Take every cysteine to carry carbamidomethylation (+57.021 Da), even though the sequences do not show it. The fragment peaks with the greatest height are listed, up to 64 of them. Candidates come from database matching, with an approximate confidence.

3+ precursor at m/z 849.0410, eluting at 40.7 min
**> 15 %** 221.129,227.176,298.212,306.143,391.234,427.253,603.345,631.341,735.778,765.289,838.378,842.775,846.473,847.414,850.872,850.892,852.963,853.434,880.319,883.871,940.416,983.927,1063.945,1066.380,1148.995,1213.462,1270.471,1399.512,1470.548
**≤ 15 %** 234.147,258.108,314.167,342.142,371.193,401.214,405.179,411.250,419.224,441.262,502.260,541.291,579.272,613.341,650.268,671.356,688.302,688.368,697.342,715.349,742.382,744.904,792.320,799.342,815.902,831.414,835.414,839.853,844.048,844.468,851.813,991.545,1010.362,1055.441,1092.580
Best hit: TFGICSLGNQSNSEESEM[+15.9949]HFVR
Match confidence: 90%
Monoisotopic mass: 2544.1009 Da; Mass error: +0.1 ppm; Residues the ladder does not order: T1-F2, G8-R22
Peaks accounted for: 221.129 is a2 | 306.143 is b3 | 391.234 is a4 | 401.214 is b4-18 | 419.224 is b4 | 541.291 is y4-17 | 883.871 is y15^2+ | 940.416 is y16^2+ | 983.927 is y17^2+ | 1055.441 is y18-17^2+ | 1063.945 is y18^2+ | 1148.995 is y20^2+
Probably co-isolated: LIAEGFGEDDDDADSK, charge 2, m/z 848.86; its peaks: 227.176 is b2 | 298.212 is b3 | 427.253 is b4 | 631.341 is b6 | 688.368 is b7 | 765.289 is y7 | 880.319 is y8 | 1066.380 is y10 | 1270.471 is y12 | 1399.512 is y13 | 1470.548 is y14

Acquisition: Source organism: Arabidopsis thaliana. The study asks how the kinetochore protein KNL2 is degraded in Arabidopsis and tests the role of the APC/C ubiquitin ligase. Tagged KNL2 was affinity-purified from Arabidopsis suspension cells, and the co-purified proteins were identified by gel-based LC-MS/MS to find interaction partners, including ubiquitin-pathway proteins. The sample: extract: IgG bead affinity purification, in-gel tryptic digest. Digested with trypsin. Analysis was carried out on maXis.